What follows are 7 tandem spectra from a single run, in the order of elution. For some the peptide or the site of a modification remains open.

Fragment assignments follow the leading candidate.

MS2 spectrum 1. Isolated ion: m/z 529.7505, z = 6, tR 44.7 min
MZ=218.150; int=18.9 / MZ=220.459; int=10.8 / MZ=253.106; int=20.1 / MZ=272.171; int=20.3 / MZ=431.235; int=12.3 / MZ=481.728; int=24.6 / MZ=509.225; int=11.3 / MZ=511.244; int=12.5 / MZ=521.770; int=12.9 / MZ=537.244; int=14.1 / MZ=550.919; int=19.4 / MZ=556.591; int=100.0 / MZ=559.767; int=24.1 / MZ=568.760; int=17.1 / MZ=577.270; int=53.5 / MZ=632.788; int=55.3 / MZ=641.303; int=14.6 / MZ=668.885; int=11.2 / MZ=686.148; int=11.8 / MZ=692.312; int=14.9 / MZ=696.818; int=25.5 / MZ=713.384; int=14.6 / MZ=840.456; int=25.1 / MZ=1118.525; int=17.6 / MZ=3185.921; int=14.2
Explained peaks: y3 +QQR 431.235 | y8^2+ 511.244 | y9 +P 1118.525 | y9^2+ 559.767 | y15^3+ 556.591 | b10^2+ 568.760 | b11^2+ +Q 632.788 | b12^2+ +Q 696.818
Assignment: SSPQRHEEGQQQLPGGNHSPGQHHMQQR with an M+1 precursor
Probability: 85%
Close rivals: something else (prob. 15%)
Modifications: none
Chemical formula: C128H198N50O44S
Protein: Eukaryotic translation initiation factor 4E nuclear import factor 1 (NEMVEDRAFT_v1g248360, A7T0K1)
Protein positions: 1030-1057

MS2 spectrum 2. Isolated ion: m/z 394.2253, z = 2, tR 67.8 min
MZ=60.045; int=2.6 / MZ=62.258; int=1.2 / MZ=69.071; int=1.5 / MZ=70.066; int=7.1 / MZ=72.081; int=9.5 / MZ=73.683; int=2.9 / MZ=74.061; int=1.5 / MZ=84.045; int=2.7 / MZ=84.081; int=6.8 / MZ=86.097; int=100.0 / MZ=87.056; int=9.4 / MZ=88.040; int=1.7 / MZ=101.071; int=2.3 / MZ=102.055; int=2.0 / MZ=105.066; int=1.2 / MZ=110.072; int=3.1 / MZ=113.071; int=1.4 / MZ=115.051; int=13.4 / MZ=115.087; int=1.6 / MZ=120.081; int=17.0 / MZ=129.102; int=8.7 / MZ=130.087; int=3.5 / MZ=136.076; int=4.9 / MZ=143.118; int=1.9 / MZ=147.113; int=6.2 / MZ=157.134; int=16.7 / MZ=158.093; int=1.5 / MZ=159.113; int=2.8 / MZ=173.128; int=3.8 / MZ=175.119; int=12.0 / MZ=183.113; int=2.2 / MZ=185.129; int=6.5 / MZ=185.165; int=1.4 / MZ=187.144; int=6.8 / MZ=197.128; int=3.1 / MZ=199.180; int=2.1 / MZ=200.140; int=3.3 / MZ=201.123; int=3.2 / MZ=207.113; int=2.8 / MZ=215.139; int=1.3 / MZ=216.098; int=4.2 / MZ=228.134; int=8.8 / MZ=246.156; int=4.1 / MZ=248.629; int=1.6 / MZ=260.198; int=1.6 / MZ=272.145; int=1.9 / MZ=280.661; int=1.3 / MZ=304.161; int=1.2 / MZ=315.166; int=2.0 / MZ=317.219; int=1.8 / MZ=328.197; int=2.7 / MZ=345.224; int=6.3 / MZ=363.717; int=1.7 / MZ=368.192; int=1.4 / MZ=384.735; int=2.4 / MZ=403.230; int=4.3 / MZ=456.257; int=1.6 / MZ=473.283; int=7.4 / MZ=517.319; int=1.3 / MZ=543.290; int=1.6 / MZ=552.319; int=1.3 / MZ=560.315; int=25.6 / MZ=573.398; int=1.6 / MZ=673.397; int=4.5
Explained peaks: y1 +R 175.119 | y2 +A 246.156 | y3 +V 345.224 | y4 +Q 473.283 | y5 +S 560.315 | y5^2+ 280.661 | y6 +L 673.397 | b1 +[Carbamyl]-A 115.051 | b2 +L 228.134 | b3 +S 315.166 | y1-NH3 158.093 | y3-NH3 328.197 | y4-NH3 456.257 | y5-NH3 543.290 | y5-NH3^2+ 272.145 | a1 87.056 | a2 200.140 | int(LS-CO) 173.128 | int(LS-H2O) 183.113 | int(LS) 201.123 | int(SQ) 216.098 | immonium S 60.045 | immonium V 72.081 | immonium Q-NH3 84.045 | immonium L/I 86.097 | immonium Q 101.071
Assignment: [Carbamyl]-ALSQVAR
Probability: 90%
Close rivals: -
Modifications: carbamylation on the N-terminus
Chemical formula: C32H58N12O11
Protein: Uncharacterized protein (NEMVEDRAFT_v1g247512, A7SUN8)
Protein positions: 85-91

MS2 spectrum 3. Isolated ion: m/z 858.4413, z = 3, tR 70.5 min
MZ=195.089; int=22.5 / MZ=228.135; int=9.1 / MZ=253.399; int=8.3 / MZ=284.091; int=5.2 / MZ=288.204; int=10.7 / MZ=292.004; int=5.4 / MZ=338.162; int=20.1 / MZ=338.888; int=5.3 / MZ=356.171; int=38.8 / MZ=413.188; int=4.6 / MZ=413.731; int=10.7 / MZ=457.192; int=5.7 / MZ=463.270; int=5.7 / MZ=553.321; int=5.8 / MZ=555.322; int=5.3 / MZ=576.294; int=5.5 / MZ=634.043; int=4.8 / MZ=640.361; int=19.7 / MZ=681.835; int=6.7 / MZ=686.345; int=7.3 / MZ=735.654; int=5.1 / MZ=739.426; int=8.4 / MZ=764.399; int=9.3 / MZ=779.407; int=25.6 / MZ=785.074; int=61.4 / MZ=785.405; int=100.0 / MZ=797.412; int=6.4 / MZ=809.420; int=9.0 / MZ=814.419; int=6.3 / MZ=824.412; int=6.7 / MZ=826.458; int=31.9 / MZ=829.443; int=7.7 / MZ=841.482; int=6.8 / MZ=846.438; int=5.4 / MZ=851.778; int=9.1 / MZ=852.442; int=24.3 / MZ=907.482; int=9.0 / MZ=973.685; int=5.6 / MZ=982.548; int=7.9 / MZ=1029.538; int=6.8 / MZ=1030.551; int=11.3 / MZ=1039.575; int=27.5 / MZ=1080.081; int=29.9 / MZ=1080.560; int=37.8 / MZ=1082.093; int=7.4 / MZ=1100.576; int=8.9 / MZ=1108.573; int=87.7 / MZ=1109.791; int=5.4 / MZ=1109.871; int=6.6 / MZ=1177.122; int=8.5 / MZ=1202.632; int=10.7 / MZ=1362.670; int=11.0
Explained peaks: y2 +LR 288.204 | y4 +HQ 553.321 | y5 +S 640.361 | y6 +V 739.426 | y7 +S 826.458 | y7^2+ 413.731 | y8^2+ +V 463.270 | y9 +G 982.548 | y10 +G 1039.575 | y11 +Y 1202.632 | y12 +C[Carbamidomethyl] 1362.670 | y12^2+ 681.835 | y15^2+ +PVV 829.443 | y16^2+ +R 907.482 | y18^2+ +ML 1029.538 | y19^2+ +T 1080.081 | y20^2+ +G 1108.573 | y21^2+ +H 1177.122 | y21^3+ 785.074 | b3 +FAH 356.171 | b4 +G 413.188 | y7-NH3 809.420 | b3-H2O 338.162 | precursor-H2O^3+ 851.778 | int(HG) 195.089 | y21^3+ isotope 785.405
Assignment: FAHGTMLRPVVC[Carbamidomethyl]YGGVSVSHQLR with an M+2 precursor
Probability: 99%
Close rivals: -
Modifications: carbamidomethylation on C12
Chemical formula: C113H179N35O30S2

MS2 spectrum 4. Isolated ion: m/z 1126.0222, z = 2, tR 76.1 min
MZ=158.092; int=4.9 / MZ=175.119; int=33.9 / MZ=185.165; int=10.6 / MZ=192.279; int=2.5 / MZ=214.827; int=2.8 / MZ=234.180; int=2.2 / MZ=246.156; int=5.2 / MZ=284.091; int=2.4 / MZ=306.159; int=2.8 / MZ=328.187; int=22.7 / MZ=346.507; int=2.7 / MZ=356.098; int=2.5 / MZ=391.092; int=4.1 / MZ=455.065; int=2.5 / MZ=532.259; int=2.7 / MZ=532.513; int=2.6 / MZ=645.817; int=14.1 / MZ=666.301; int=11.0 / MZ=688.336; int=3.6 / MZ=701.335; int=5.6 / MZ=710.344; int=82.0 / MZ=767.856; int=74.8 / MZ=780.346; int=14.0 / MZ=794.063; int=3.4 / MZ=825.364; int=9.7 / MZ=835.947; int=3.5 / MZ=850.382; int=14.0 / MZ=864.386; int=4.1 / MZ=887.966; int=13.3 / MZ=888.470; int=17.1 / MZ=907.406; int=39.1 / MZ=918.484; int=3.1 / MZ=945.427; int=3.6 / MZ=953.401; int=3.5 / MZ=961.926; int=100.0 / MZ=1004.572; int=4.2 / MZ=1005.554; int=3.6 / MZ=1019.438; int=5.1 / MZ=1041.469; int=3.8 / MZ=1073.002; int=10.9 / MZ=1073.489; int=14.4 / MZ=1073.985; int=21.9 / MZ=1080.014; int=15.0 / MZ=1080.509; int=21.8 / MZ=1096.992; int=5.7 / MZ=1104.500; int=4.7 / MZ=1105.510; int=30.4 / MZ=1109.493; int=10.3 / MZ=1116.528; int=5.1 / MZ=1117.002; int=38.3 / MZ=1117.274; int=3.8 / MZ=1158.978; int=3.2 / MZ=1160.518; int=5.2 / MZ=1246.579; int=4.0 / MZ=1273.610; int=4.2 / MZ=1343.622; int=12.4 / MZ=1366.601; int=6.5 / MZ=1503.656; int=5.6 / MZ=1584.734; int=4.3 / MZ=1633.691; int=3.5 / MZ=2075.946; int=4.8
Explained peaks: y1 +R 175.119 | y2 +A 246.156 | y5 +PC[Carbamidomethyl]Y 666.301 | y7 +PS 850.382 | y8 +G 907.406 | y9^2+ +R 532.259 | y11^2+ +IN 645.817 | y12^2+ +E 710.344 | y13^2+ +D 767.856 | y14^2+ +D 825.364 | y16^2+ +LC[Carbamidomethyl] 961.926 | y17^2+ +D 1019.438 | b3 +VID 328.187 | b9 1073.489 | b11 +NR 1343.622 | b14 +GPS 1584.734 | y1-NH3 158.092 | y10-NH3 1160.518 | y11-NH3 1273.610 | y12-H2O^2+ 701.335 | y16-NH3^2+ 953.401 | a2 185.165 | precursor-H2O^2+ 1116.528 | precursor-NH3^2+ 1117.002 | int(C[Carbamidomethyl]DD) 391.092
Assignment: VIDLC[Carbamidomethyl]DDEINRGPSPC[Carbamidomethyl]YAR with an M+1 precursor
Probability: 99%
Close rivals: -
Modifications: carbamidomethylation on C5 and carbamidomethylation on C16
Chemical formula: C93H148N28O33S2
Protein: Mitochondrial import receptor subunit TOM70 (NEMVEDRAFT_v1g234457, A7RTM1)
Protein positions: 266-284

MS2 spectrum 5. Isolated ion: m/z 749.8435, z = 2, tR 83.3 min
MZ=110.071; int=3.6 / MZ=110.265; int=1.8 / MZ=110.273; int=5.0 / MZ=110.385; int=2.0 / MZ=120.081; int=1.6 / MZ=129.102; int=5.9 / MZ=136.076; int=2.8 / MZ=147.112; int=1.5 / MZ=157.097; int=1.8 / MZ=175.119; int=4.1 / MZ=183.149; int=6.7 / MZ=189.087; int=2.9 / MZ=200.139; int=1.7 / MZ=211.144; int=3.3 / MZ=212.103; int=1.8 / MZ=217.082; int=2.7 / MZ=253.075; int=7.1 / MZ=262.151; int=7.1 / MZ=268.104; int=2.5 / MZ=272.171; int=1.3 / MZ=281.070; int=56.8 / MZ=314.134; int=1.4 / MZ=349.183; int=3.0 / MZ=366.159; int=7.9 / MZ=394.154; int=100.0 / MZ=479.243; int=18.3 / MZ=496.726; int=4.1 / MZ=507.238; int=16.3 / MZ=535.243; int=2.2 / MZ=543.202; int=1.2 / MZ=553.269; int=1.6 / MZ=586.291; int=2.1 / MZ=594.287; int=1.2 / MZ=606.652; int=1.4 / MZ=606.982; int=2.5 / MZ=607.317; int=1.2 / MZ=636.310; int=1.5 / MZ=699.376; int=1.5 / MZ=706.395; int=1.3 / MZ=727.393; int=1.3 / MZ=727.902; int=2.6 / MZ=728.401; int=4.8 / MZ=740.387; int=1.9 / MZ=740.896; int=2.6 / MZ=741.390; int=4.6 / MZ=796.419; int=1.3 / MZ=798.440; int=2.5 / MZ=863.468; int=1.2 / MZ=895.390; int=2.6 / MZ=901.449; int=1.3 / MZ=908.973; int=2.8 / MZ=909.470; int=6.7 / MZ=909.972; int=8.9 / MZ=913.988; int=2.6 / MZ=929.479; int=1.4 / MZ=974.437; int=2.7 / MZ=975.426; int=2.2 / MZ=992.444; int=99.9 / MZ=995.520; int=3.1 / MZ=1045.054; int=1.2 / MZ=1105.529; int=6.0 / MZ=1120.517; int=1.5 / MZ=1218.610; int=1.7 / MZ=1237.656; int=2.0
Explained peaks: y1 +R 175.119 | y2 +S 262.151 | y3 +S 349.183 | y5 +GE 535.243 | y8 +SC[Carbamidomethyl]L 895.390 | y9 +P 992.444 | y9^2+ 496.726 | y10 +I 1105.529 | y10^2+ 553.269 | y11 +L 1218.610 | b2 +C[Pyro-carbamidomethyl]H 281.070 | b3 +L 394.154 | b4 +I 507.238 | y9-H2O 974.437 | y9-NH3 975.426 | a2 253.075 | a3 366.159 | a4 479.243 | int(IP-CO) 183.149 | int(ES-CO) 189.087 | int(IP) 211.144 | int(ES) 217.082 | immonium H 110.071
Assignment: C[Pyro-carbamidomethyl]HLIPSC[Carbamidomethyl]LGESSR
Probability: 75%
Close rivals: something else (prob. 25%)

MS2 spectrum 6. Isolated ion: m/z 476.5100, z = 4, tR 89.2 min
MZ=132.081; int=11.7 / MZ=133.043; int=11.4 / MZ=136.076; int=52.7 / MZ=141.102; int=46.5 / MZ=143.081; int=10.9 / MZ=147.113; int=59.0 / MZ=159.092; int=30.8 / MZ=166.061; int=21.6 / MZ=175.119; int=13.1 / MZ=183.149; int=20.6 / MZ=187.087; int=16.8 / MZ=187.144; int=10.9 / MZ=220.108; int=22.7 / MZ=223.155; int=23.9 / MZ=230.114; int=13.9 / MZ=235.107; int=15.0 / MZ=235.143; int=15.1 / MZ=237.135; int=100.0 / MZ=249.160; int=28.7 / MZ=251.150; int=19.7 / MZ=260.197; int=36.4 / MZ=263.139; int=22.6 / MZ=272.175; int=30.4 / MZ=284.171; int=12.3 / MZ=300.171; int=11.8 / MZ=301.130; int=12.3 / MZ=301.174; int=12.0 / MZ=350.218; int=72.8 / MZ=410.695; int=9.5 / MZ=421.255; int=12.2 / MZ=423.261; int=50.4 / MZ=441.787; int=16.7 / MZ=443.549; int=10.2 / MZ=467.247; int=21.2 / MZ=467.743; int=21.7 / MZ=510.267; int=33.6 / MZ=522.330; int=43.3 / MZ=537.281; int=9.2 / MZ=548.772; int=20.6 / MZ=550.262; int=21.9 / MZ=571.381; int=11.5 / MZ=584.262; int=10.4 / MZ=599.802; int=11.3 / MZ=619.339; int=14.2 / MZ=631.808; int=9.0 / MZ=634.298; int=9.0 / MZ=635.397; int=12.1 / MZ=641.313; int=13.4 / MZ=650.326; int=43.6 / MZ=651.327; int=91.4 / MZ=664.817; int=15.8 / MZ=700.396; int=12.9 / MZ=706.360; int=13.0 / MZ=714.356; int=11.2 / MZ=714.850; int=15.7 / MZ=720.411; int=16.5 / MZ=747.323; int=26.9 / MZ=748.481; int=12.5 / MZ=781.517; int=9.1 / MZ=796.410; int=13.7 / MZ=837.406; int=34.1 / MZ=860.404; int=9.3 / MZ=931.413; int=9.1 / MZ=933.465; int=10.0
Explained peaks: y1 +K 147.113 | y2 +I 260.197 | y3 +Y 423.261 | y4 +V 522.330 | b2 +VH 237.135 | b3 +L 350.218 | b6 +PWY 796.410 | b7 +H 933.465 | b8^2+ +Y 548.772 | b10-H2O^2+ 631.808 | int(PWYH) 584.262 | int(PWYHY) 747.323 | immonium Y 136.076 | immonium W 159.092
Assignment: VHLPWYHYPSVVYIK with an M+2 precursor
Probability: 99%
Close rivals: -
Modifications: none
Chemical formula: C96H133N21O20
Protein: MPN domain-containing protein (NEMVEDRAFT_v1g185061, A7S335)
Protein positions: 266-280

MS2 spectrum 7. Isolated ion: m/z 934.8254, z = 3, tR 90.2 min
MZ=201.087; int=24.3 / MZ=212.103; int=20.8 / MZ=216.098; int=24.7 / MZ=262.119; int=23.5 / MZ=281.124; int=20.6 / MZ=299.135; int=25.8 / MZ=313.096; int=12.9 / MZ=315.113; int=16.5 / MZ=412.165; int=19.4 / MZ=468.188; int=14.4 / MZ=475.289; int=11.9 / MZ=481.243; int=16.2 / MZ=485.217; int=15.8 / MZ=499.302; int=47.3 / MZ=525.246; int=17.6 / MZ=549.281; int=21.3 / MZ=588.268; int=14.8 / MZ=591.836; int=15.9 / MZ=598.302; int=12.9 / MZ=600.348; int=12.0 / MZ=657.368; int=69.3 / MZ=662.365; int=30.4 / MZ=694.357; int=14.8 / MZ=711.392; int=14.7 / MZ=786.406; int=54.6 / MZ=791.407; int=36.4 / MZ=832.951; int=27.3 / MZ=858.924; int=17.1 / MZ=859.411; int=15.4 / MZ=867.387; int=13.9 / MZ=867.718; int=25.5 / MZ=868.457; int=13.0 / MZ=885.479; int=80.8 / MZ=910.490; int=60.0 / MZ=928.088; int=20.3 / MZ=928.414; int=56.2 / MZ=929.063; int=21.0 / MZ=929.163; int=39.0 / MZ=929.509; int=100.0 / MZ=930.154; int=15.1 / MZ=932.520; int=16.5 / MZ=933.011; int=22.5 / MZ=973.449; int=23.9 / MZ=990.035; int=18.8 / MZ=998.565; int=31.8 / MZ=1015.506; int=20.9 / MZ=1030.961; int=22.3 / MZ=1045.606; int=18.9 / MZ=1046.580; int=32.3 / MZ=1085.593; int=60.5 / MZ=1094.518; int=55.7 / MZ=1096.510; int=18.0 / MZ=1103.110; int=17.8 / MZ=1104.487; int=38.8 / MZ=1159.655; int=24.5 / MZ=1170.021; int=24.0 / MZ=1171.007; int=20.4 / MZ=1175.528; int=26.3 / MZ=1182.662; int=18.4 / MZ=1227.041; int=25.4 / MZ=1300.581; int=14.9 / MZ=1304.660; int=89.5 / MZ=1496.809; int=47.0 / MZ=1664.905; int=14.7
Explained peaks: y4 499.302 | y5 +T 600.348 | y6 +G 657.368 | y7 +E 786.406 | y8 +V 885.479 | y9 +I 998.565 | y10 +S 1085.593 | y14 1496.809 | b2 +SQ 216.098 | b10 1094.518 | b12 +PL 1304.660 | y8-NH3 868.457 | int(PNS-H2O) 281.124 | int(PNS) 299.135
Assignment: SQLVSAHQDQPLPNSLSIVEGTPQVR with an M+2 precursor
Probability: 90%
Close rivals: -
Modifications: none
Chemical formula: C120H198N36O41
Protein: uridine/cytidine kinase (NEMVEDRAFT_v1g206949, A7S545)
Protein positions: 334-359

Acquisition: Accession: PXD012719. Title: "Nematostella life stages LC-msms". Sample: Nematostella vectensis. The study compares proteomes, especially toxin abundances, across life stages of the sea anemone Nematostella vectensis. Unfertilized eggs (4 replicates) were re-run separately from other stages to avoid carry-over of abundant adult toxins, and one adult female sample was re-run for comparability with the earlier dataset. For digestion, trypsin was used. Instrument and fragmentation method: Q Exactive, HCD.